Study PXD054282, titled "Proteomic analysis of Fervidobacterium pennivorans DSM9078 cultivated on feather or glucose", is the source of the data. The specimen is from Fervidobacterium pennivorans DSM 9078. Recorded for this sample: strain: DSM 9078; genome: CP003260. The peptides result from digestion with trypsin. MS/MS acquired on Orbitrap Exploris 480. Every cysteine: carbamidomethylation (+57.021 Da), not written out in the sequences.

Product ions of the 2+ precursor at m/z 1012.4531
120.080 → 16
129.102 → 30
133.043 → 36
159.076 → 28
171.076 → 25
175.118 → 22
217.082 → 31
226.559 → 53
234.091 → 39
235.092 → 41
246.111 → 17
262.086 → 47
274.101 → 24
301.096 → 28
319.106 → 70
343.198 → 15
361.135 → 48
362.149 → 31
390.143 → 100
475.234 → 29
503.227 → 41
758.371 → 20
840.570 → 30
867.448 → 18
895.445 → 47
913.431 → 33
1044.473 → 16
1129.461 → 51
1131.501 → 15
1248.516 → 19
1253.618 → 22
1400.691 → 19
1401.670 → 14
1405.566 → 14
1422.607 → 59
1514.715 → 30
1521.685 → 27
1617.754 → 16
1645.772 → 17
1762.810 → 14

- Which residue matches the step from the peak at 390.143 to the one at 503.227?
  A gap of 113.084 fits leucine or isoleucine (L/I), residue mass 113.084.

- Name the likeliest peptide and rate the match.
  1. CTGALVGVHPFGGFNMSGTD - 99%

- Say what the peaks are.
  120.080 [imm. F] | 133.043 [a1] | 159.076 [TG internal] | 217.082 [y2-H2O] | 234.091 [a2] | 235.092 [y2] | 262.086 [b2] | 274.101 [y3-H2O] | 301.096 [b3-H2O] | 319.106 [b3] | 343.198 [TGAL internal] | 361.135 [y4-H2O] | 362.149 [a4] | 390.143 [b4] | 475.234 [a5] | 503.227 [b5] | 867.448 [a9] | 895.445 [b9] | 1129.461 [y11] | 1248.516 [y12-H2O] | 1253.618 [b13] | 1400.691 [b14] | 1405.566 [y14-NH3] | 1422.607 [y14] | 1514.715 [b15] | 1521.685 [y15] | 1617.754 [y16-NH3] | 1645.772 [b16] | 1762.810 [y18]

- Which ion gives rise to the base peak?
  The ion b4 accounts for m/z 390.143: the first 4 residues (CTGA), charge 1+.

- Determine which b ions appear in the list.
  b2, b3, b4, b5, b9, b13, b14, b15 and b16.